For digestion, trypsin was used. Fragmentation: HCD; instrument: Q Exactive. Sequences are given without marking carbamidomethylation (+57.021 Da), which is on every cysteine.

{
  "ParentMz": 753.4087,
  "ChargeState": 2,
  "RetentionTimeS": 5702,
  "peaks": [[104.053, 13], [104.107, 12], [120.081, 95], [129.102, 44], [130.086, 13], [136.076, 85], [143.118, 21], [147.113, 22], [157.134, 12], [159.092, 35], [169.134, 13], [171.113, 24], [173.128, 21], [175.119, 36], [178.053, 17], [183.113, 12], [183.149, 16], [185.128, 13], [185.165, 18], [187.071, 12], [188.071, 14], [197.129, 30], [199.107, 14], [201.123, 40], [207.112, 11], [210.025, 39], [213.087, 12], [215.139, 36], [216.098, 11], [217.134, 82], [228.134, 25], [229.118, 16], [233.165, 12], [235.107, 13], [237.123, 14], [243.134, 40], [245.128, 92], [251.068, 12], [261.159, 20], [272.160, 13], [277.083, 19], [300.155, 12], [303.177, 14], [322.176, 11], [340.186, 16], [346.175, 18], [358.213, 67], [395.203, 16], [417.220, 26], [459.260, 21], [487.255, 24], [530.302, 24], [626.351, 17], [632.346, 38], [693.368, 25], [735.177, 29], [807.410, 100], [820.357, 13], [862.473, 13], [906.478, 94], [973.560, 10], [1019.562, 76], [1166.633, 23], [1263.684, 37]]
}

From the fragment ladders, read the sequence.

From precursor m/z 753.4087 and charge 2+, the neutral mass comes to 1504.803 Da.

Reading the y ions from the C-terminus, with water plus a proton (19.018) as the start:
y1 175.119: +156.101 = R
y 303.177: +128.058 = a gap, perhaps Q, or A + G
y 417.220: +114.043 = N
y 530.302: +113.082 = L/I
y 693.368: +163.066 = Y
y 807.410: +114.042 = N
y 906.478: +99.068 = V
y 1019.562: +113.084 = L/I
y 1166.633: +147.071 = F
y 1263.684: +97.051 = P
Going from the last y ion to the whole peptide (MH+): 242.13 = a gap, perhaps E + L/I, or K + N

The b-ion series, read from the N-terminus, with a start of 1.007 (one proton):
b2 243.134: +242.127 = a gap, perhaps E + L/I, or K + N
b3 340.186: +97.052 = P
b4 487.255: +147.069 = F

From these steps alone: <gap 242.127>PFLVNYLN<gap 128.058>R. Read L as L or I.

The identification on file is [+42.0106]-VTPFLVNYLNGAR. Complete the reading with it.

[+42.0106]-VT accounts for the 242.127 gap (calc. 242.127).
GA accounts for the 128.058 gap (calc. 128.059).
Whole peptide: calculated 1504.804 Da, measured 1504.803.

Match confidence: very high, 99%
Ion assignments:
- immonium F, 120.08
- immonium Y, 136.08
- int. TP-CO, 171.11
- y1, 175.12
- int. TP, 199.11
- a2, 215.14
- int. PF-CO, 217.13
- int. LN, 228.13
- int. FL-CO, 233.17
- b2, 243.13
- int. PF, 245.13
- int. FL, 261.16
- y3, 303.18
- b3-H2O, 322.18
- b3, 340.19
- int. TPF, 346.18
- int. PFL, 358.21
- y4, 417.22
- a4, 459.26
- b4, 487.26
- y5, 530.30
- y11^2+, 632.35
- y6, 693.37
- y7, 807.41
- y8, 906.48
- y9, 1019.56
- y10, 1166.63
- y11, 1263.68